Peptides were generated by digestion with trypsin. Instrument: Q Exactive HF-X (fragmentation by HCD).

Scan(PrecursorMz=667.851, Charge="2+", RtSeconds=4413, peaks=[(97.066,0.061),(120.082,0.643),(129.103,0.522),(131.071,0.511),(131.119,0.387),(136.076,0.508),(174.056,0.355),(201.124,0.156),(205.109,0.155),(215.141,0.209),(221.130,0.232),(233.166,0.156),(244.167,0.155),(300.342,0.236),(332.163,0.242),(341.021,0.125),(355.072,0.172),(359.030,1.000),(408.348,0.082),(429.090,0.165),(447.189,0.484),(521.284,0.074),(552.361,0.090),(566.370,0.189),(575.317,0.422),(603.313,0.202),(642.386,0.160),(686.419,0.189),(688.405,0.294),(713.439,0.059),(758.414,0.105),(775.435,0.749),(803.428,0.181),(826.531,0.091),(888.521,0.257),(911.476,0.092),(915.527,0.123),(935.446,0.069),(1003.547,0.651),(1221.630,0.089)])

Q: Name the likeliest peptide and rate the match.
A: LW(+31.99)DLSLGETIR, 90%

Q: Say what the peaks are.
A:
332.163	b_2
447.189	b_3
575.317	y_5
688.405	y_6
758.414	y_7-NH3
775.435	y_7
888.521	y_8
1003.547	y_9
1221.630	y_10

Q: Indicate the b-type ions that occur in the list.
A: b2 and b3.